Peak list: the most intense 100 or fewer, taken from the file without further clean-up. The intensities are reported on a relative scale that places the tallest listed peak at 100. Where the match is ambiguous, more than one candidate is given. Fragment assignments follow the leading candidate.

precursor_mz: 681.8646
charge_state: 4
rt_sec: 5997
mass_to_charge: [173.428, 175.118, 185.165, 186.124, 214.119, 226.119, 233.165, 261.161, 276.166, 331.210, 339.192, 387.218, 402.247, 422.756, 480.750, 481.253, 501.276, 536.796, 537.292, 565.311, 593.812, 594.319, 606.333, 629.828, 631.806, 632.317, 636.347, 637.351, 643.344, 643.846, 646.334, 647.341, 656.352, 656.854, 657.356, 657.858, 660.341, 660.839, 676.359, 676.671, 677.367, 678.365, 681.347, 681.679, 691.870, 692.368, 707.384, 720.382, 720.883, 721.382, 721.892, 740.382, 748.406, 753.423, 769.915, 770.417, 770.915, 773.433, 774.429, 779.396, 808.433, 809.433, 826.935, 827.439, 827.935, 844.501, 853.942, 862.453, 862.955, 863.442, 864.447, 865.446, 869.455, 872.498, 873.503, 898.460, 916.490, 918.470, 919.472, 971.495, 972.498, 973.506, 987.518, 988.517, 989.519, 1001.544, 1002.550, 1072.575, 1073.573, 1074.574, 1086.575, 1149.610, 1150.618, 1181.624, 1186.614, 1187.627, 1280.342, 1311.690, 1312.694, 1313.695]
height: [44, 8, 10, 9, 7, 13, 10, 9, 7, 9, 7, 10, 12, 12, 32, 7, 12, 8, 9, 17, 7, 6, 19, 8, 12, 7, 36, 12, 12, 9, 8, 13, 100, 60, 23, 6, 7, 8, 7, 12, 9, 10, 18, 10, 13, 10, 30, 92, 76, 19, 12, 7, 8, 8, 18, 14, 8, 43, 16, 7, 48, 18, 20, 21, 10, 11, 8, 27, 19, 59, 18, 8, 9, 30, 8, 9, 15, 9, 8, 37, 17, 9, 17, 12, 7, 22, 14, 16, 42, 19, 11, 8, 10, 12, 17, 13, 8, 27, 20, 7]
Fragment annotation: 186.124 (int NV-CO), 214.119 (int NV), 226.119 (int PQ), 387.218 (b6²⁺), 501.276 (b8²⁺), 536.796 (b9²⁺), 537.292 (b9²⁺+i), 593.812 (b10²⁺), 594.319 (b10²⁺+i), 643.344 (b11²⁺), 643.846 (b11²⁺+i), 647.341 (y11-H2O²⁺), 656.352 (y11²⁺), 656.854 (y11²⁺+i), 657.356 (y11²⁺+2i), 657.858 (y11²⁺+3i), 677.367 (precursor-H2O⁴⁺), 691.870 (y12²⁺), 692.368 (y12²⁺+i), 707.384 (b13²⁺), 720.382 (y13²⁺), 720.883 (y13²⁺+i), 721.382 (y13²⁺+2i), 753.423 (y6), 769.915 (y14²⁺), 770.417 (y14²⁺+i), 770.915 (y14²⁺+2i), 773.433 (b6), 826.935 (y15²⁺), 827.439 (y15²⁺+i), 827.935 (y15²⁺+2i), 844.501 (a7), 853.942 (y16-NH3²⁺), 862.453 (y16²⁺), 862.955 (y16²⁺+i), 869.455 (b16²⁺), 872.498 (b7), 873.503 (b7+i), 898.460 (y7-H2O), 916.490 (y7), 918.470 (y17-NH3²⁺), 987.518 (y8), 988.517 (y8+i), 989.519 (y8+2i), 1001.544 (b8), 1002.550 (b8+i), 1072.575 (b9), 1086.575 (y9), 1186.614 (b10), 1187.627 (b10+i), 1311.690 (y11), 1312.694 (y11+i), 1313.695 (y11+2i)
Suggested sequence: LLREFNVEANVGAPQVAYKETFTK [0.99]
Elemental formula: C124H194N32O37
Monoisotopic mass: 2723.4283 Da
Matched intensity: 58%
Cleavages seen: 12 of 23
Measured neutral mass: 2723.429 Da
Order not fixed by the main ion series: L1-N6, P14-Q15, K19-K24

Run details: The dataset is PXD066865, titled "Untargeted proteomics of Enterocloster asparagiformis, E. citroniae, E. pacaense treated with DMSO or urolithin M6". Sample details: material: cell lysate; treatment: vehicle (DMSO); time: 4 h. For digestion, trypsin was used. Source instrument: Orbitrap Fusion.